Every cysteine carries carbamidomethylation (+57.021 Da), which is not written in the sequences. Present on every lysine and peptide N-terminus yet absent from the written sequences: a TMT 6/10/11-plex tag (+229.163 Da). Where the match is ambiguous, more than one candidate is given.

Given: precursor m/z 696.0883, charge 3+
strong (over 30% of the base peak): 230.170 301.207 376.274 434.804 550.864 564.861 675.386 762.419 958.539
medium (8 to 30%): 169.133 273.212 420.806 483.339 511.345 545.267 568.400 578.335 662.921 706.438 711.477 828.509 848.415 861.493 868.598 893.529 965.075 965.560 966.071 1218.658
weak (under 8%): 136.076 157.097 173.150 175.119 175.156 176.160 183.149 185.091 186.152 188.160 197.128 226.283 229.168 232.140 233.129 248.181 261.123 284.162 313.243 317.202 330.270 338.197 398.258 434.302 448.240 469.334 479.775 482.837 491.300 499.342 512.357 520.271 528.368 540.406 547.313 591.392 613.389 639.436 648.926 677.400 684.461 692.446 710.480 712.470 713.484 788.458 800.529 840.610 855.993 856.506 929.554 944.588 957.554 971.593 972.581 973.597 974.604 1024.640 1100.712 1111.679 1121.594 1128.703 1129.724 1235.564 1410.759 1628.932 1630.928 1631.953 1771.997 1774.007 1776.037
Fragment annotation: 376.274 is y1+ +K, 491.300 is y2+ +D, 578.335 is y3+ +S, 675.386 is y4+ +P, 338.197 is y4++, 762.419 is y5+ +S, 861.493 is y6+ +V, 958.539 is y7+ +P, 479.775 is y7++, 1121.594 is y8+ +Y, 1218.658 is y9+ +P, 788.458 is y10++ +K, 893.529 is y12++ +PL, 301.207 is b1+ +A, 398.258 is b2+ +P, 511.345 is b3+ +L, 868.598 is b4+ +K, 434.804 is b4++, 1128.703 is b6+ +PY, 564.861 is b6++, 613.389 is b7++ +P, 662.921 is b8++ +V, 706.438 is b9++ +S, 855.993 is b12++ +PSD, 1111.679 is b6-NH3+, 273.212 is a1+, 840.610 is a4+, 157.097 is int(SP-CO), 169.133 is int(PV-CO), 185.091 is int(SP), 197.128 is int(PV), 233.129 is int(PY-CO), 261.123 is int(PY), 284.162 is int(PVS), 568.400 is int(PLK), 136.076 is imm(Y), 230.170 is tag ion
Match: APLKPYPVSPSDK
Match confidence: near certain, 99%
PTMs: only the fixed ones | Formula: C89[13C]12H163N18[15N]3O25 | Mass error: -0.6 ppm | Bond coverage: 12 of 12 | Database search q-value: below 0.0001 | Protein's organism: Homo sapiens | Order taken from the database: none

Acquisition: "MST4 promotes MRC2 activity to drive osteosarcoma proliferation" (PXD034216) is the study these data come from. Sample organism: Homo sapiens. The proteins were cleaved with trypsin. Recorded with HCD fragmentation (instrument: Orbitrap Fusion).